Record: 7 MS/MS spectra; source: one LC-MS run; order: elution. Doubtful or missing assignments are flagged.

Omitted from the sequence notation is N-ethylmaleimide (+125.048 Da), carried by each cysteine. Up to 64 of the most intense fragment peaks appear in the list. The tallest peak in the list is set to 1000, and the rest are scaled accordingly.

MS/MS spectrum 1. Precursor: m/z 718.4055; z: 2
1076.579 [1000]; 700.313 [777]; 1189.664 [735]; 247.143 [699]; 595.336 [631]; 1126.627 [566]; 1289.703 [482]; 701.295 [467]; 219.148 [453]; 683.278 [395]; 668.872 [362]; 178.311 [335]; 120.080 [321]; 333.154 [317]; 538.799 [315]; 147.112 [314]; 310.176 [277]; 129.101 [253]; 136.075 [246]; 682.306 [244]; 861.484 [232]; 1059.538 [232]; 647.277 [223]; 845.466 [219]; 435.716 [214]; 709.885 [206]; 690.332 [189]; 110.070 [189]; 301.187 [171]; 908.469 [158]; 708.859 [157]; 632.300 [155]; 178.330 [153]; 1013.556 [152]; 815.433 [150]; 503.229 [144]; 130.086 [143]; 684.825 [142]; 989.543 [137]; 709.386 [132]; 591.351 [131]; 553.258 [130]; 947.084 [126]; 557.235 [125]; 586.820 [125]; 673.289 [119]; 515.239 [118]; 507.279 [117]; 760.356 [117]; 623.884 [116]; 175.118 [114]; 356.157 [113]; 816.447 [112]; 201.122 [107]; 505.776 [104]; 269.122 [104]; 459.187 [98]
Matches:
* VFISQNRPALYK (prob. 0.99)
Calculated monoisotopic mass: 1434.7983 Da
Marked peaks:
1076.579 [1000] y9; 700.313 [777] ?; 1189.664 [735] y10; 247.143 [699] b2; 595.336 [631] y10++; 1126.627 [566] b10; 1289.703 [482] b11; 701.295 [467] ?; 219.148 [453] a2; 683.278 [395] ?; 668.872 [362] y11++; 178.311 [335] ?; 120.080 [321] imm F; 333.154 [317] ?; 538.799 [315] y9++; 147.112 [314] y1; 310.176 [277] y2; 129.101 [253] y1-H2O; 136.075 [246] imm Y; 682.306 [244] ?; 861.484 [232] y7; 1059.538 [232] y9-NH3; 647.277 [223] ?; 845.466 [219] b7; 435.716 [214] ?; 709.885 [206] p-NH3++; 690.332 [189] ?; 110.070 [189] ?; 301.187 [171] ?; 908.469 [158] ?; 708.859 [157] ?; 632.300 [155] ?; 178.330 [153] ?; 1013.556 [152] b9; 815.433 [150] ?; 503.229 [144] ?; 130.086 [143] y1-NH3; 684.825 [142] ?; 989.543 [137] y8; 709.386 [132] ?; 591.351 [131] y5; 553.258 [130] ?; 947.084 [126] ?; 557.235 [125] ?; 586.820 [125] y10-NH3++; 673.289 [119] ?; 515.239 [118] ?; 507.279 [117] b9++; 760.356 [117] ?; 623.884 [116] ?; 175.118 [114] ?; 356.157 [113] ?; 816.447 [112] ?; 201.122 [107] internal IS; 505.776 [104] ?; 269.122 [104] ?; 459.187 [98] ?

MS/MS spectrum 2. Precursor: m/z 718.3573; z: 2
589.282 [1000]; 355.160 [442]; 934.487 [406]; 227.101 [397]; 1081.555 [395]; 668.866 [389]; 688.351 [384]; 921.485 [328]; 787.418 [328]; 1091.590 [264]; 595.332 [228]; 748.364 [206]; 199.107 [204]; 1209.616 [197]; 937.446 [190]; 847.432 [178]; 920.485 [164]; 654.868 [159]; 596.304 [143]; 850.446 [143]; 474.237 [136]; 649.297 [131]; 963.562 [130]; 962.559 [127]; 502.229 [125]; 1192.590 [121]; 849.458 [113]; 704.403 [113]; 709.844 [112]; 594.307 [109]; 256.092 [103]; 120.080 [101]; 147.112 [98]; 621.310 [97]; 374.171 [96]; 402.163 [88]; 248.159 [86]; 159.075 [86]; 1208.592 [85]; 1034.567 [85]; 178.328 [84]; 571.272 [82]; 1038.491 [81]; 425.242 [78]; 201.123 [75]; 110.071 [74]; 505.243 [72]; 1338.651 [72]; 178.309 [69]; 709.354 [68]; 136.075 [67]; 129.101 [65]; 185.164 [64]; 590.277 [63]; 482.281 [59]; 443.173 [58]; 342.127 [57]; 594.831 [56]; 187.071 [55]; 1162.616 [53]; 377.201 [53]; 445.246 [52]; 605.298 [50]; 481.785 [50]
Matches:
* PEQFFVVPDETK (prob. 0.99)
Calculated monoisotopic mass: 1434.7031 Da
Marked peaks:
589.282 [1000] y5; 355.160 [442] b3; 934.487 [406] y8; 227.101 [397] b2; 1081.555 [395] y9; 668.866 [389] ?; 688.351 [384] y6; 921.485 [328] ?; 787.418 [328] y7; 1091.590 [264] ?; 595.332 [228] ?; 748.364 [206] b6; 199.107 [204] a2; 1209.616 [197] y10; 937.446 [190] ?; 847.432 [178] b7; 920.485 [164] ?; 654.868 [159] ?; 596.304 [143] y10-H2O++; 850.446 [143] ?; 474.237 [136] a4; 649.297 [131] b5; 963.562 [130] ?; 962.559 [127] ?; 502.229 [125] b4; 1192.590 [121] y10-NH3; 849.458 [113] ?; 704.403 [113] ?; 709.844 [112] p-NH3++; 594.307 [109] ?; 256.092 [103] ?; 120.080 [101] imm F; 147.112 [98] y1; 621.310 [97] ?; 374.171 [96] ?; 402.163 [88] ?; 248.159 [86] y2; 159.075 [86] ?; 1208.592 [85] ?; 1034.567 [85] ?; 178.328 [84] ?; 571.272 [82] y5-H2O; 1038.491 [81] ?; 425.242 [78] ?; 201.123 [75] ?; 110.071 [74] ?; 505.243 [72] ?; 1338.651 [72] y11; 178.309 [69] ?; 709.354 [68] p-H2O++; 136.075 [67] ?; 129.101 [65] y1-H2O; 185.164 [64] ?; 590.277 [63] ?; 482.281 [59] ?; 443.173 [58] internal PDET; 342.127 [57] internal PDE; 594.831 [56] ?; 187.071 [55] ?; 1162.616 [53] ?; 377.201 [53] y3; 445.246 [52] ?; 605.298 [50] ?; 481.785 [50] ?

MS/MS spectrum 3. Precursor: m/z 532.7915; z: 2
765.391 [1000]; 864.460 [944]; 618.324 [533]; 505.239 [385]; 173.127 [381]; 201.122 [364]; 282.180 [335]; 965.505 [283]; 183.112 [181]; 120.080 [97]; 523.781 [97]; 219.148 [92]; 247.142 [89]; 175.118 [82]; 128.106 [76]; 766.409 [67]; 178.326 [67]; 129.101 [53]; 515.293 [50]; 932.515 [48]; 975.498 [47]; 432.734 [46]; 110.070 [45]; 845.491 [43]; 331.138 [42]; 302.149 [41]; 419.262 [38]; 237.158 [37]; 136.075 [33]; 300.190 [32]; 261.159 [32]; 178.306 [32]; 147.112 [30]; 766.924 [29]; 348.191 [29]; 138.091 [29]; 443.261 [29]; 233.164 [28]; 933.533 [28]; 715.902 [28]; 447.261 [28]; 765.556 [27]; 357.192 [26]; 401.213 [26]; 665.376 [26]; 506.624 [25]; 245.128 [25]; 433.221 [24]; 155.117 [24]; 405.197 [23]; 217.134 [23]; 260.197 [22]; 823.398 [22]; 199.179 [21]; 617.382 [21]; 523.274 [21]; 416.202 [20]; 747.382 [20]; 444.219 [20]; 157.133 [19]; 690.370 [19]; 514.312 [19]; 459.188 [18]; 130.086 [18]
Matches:
* VTVFIGD(-18.01)GFK (prob. 0.85)
Calculated monoisotopic mass: 1063.5702 Da
Marked peaks:
765.391 [1000] y7; 864.460 [944] y8; 618.324 [533] y6; 505.239 [385] y5; 173.127 [381] a2; 201.122 [364] b2; 282.180 [335] b3-H2O; 965.505 [283] y9; 183.112 [181] b2-H2O; 120.080 [97] imm F; 523.781 [97] p-H2O++; 219.148 [92] internal VF-CO; 247.142 [89] internal VF; 175.118 [82] ?; 128.106 [76] ?; 766.409 [67] ?; 178.326 [67] ?; 129.101 [53] y1-H2O; 515.293 [50] ?; 932.515 [48] ?; 975.498 [47] ?; 432.734 [46] y8++; 110.070 [45] ?; 845.491 [43] ?; 331.138 [42] ?; 302.149 [41] ?; 419.262 [38] a4; 237.158 [37] ?; 136.075 [33] ?; 300.190 [32] b3; 261.159 [32] internal FI; 178.306 [32] ?; 147.112 [30] y1; 766.924 [29] ?; 348.191 [29] internal TVF; 138.091 [29] ?; 443.261 [29] ?; 233.164 [28] internal FI-CO; 933.533 [28] ?; 715.902 [28] ?; 447.261 [28] b4; 765.556 [27] ?; 357.192 [26] ?; 401.213 [26] ?; 665.376 [26] ?; 506.624 [25] ?; 245.128 [25] ?; 433.221 [24] ?; 155.117 [24] ?; 405.197 [23] ?; 217.134 [23] ?; 260.197 [22] ?; 823.398 [22] ?; 199.179 [21] ?; 617.382 [21] ?; 523.274 [21] ?; 416.202 [20] ?; 747.382 [20] y7-H2O; 444.219 [20] ?; 157.133 [19] ?; 690.370 [19] ?; 514.312 [19] ?; 459.188 [18] ?; 130.086 [18] y1-NH3

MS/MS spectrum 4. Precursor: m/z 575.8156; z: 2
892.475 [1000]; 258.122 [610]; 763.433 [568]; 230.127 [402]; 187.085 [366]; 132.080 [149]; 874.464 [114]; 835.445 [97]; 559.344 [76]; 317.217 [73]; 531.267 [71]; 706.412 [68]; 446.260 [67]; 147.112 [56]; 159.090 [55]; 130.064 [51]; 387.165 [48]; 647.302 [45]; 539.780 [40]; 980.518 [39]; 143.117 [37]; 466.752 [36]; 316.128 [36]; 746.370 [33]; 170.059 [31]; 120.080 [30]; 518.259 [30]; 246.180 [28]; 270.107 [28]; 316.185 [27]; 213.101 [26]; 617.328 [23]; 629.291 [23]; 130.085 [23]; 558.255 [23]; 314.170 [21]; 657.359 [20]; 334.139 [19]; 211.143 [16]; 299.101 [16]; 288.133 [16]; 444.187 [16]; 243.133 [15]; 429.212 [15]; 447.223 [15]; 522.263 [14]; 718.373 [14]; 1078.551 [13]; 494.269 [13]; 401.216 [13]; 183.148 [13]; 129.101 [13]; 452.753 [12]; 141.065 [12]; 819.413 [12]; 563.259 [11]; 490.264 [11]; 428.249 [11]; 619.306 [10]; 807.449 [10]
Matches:
* GISVHPPFPLS (prob. 0.30)
Marked peaks:
892.475 [1000] ?; 258.122 [610] ?; 763.433 [568] ?; 230.127 [402] ?; 187.085 [366] ?; 132.080 [149] ?; 874.464 [114] ?; 835.445 [97] b8; 559.344 [76] ?; 317.217 [73] ?; 531.267 [71] ?; 706.412 [68] ?; 446.260 [67] ?; 147.112 [56] ?; 159.090 [55] ?; 130.064 [51] ?; 387.165 [48] ?; 647.302 [45] ?; 539.780 [40] ?; 980.518 [39] y9; 143.117 [37] a2; 466.752 [36] b9++; 316.128 [36] ?; 746.370 [33] ?; 170.059 [31] ?; 120.080 [30] imm F; 518.259 [30] ?; 246.180 [28] ?; 270.107 [28] ?; 316.185 [27] y3; 213.101 [26] ?; 617.328 [23] ?; 629.291 [23] ?; 130.085 [23] ?; 558.255 [23] ?; 314.170 [21] ?; 657.359 [20] y6; 334.139 [19] ?; 211.143 [16] ?; 299.101 [16] ?; 288.133 [16] ?; 444.187 [16] ?; 243.133 [15] ?; 429.212 [15] ?; 447.223 [15] ?; 522.263 [14] ?; 718.373 [14] ?; 1078.551 [13] ?; 494.269 [13] b5; 401.216 [13] ?; 183.148 [13] ?; 129.101 [13] ?; 452.753 [12] ?; 141.065 [12] ?; 819.413 [12] ?; 563.259 [11] ?; 490.264 [11] ?; 428.249 [11] ?; 619.306 [10] ?; 807.449 [10] a8

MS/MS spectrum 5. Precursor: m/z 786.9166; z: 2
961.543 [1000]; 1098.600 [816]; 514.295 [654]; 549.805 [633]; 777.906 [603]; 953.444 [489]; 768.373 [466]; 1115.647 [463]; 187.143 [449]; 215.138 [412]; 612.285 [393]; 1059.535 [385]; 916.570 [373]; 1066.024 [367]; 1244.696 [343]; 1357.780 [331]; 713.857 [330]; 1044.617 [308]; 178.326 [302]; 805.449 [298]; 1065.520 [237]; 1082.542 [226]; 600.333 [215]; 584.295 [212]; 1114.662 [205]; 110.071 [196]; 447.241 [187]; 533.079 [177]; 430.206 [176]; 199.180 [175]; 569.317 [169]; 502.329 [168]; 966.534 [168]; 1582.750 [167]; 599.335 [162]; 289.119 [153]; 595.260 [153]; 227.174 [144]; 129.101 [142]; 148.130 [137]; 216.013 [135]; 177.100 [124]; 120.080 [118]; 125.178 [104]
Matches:
* GFGNVHGVYKPGNVK (prob. 0.90)
Calculated monoisotopic mass: 1571.8209 Da
Marked peaks:
961.543 [1000] y9; 1098.600 [816] y10; 514.295 [654] y5; 549.805 [633] y10++; 777.906 [603] p-H2O++; 953.444 [489] ?; 768.373 [466] b8; 1115.647 [463] ?; 187.143 [449] ?; 215.138 [412] ?; 612.285 [393] b6; 1059.535 [385] b10; 916.570 [373] ?; 1066.024 [367] ?; 1244.696 [343] ?; 1357.780 [331] ?; 713.857 [330] b14++; 1044.617 [308] ?; 178.326 [302] ?; 805.449 [298] y7; 1065.520 [237] ?; 1082.542 [226] ?; 600.333 [215] ?; 584.295 [212] ?; 1114.662 [205] ?; 110.071 [196] imm H; 447.241 [187] ?; 533.079 [177] ?; 430.206 [176] ?; 199.180 [175] ?; 569.317 [169] ?; 502.329 [168] ?; 966.534 [168] ?; 1582.750 [167] ?; 599.335 [162] y11++; 289.119 [153] ?; 595.260 [153] b6-NH3; 227.174 [144] ?; 129.101 [142] y1-H2O; 148.130 [137] ?; 216.013 [135] ?; 177.100 [124] a2; 120.080 [118] imm F; 125.178 [104] ?

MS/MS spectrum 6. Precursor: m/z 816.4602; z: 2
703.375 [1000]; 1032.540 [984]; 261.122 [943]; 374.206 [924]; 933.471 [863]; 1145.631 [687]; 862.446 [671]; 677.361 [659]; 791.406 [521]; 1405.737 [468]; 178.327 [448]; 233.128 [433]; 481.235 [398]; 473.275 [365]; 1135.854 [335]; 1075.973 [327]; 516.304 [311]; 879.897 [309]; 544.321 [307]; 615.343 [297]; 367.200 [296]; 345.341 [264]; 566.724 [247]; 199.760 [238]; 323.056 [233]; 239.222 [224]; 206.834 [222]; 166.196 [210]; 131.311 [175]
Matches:
* LLPYLVAANPVNYGK (prob. 0.99)
Calculated monoisotopic mass: 1630.9083 Da
Marked peaks:
703.375 [1000] y13++; 1032.540 [984] y10; 261.122 [943] internal PY; 374.206 [924] internal LPY; 933.471 [863] y9; 1145.631 [687] y11; 862.446 [671] y8; 677.361 [659] y6; 791.406 [521] y7; 1405.737 [468] y13; 178.327 [448] ?; 233.128 [433] internal PY-CO; 481.235 [398] y4; 473.275 [365] internal PYLV; 1135.854 [335] ?; 1075.973 [327] ?; 516.304 [311] ?; 879.897 [309] ?; 544.321 [307] ?; 615.343 [297] ?; 367.200 [296] y3; 345.341 [264] ?; 566.724 [247] ?; 199.760 [238] ?; 323.056 [233] ?; 239.222 [224] ?; 206.834 [222] ?; 166.196 [210] ?; 131.311 [175] ?

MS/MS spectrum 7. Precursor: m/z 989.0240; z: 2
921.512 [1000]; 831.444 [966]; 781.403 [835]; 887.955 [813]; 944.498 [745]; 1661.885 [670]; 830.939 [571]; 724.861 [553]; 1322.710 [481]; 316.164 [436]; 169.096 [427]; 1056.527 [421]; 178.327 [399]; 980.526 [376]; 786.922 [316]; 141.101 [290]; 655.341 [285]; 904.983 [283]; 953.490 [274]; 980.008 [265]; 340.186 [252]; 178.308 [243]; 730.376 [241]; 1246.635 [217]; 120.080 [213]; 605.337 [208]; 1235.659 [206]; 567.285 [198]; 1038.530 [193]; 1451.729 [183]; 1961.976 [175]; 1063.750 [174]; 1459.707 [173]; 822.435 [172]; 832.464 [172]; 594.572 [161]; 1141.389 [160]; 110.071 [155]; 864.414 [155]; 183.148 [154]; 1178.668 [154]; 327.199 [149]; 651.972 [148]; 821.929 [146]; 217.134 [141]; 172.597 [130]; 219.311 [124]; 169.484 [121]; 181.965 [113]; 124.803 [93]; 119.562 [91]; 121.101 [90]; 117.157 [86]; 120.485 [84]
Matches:
* APFPLESGGTVPASHLVNLA (prob. 0.99)
Calculated monoisotopic mass: 1976.0367 Da
Marked peaks:
921.512 [1000] y9; 831.444 [966] y17++; 781.403 [835] b16++; 887.955 [813] b18++; 944.498 [745] b19++; 1661.885 [670] y17; 830.939 [571] b17++; 724.861 [553] b15++; 1322.710 [481] y14; 316.164 [436] b3; 169.096 [427] b2; 1056.527 [421] b11; 178.327 [399] ?; 980.526 [376] p-NH3++; 786.922 [316] ?; 141.101 [290] a2; 655.341 [285] b6; 904.983 [283] y18++; 953.490 [274] y19++; 980.008 [265] p-H2O++; 340.186 [252] internal PLE; 178.308 [243] ?; 730.376 [241] ?; 1246.635 [217] ?; 120.080 [213] imm F; 605.337 [208] internal PASHLV; 1235.659 [206] y13; 567.285 [198] ?; 1038.530 [193] b11-H2O; 1451.729 [183] y15; 1961.976 [175] ?; 1063.750 [174] ?; 1459.707 [173] ?; 822.435 [172] y17-H2O++; 832.464 [172] ?; 594.572 [161] ?; 1141.389 [160] ?; 110.071 [155] imm H; 864.414 [155] ?; 183.148 [154] ?; 1178.668 [154] y12; 327.199 [149] internal LVN; 651.972 [148] ?; 821.929 [146] b17-H2O++; 217.134 [141] ?; 172.597 [130] ?; 219.311 [124] ?; 169.484 [121] ?; 181.965 [113] ?; 124.803 [93] ?; 119.562 [91] ?; 121.101 [90] ?; 117.157 [86] ?; 120.485 [84] ?

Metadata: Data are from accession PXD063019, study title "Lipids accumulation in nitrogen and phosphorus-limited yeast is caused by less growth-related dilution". Species in the dataset: Yarrowia lipolytica and Rhodotorula toruloides. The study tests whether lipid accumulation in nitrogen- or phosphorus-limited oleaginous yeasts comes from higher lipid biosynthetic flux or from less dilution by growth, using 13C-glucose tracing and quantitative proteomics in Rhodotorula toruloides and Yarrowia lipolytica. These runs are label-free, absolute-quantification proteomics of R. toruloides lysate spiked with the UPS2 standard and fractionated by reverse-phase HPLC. Sample conditions: strain: IFO0880; material: cells; method: label-free data-dependent acquisition, Orbitrap Fusion Lumos. Digestion: trypsin. Fragment ions were generated by HCD.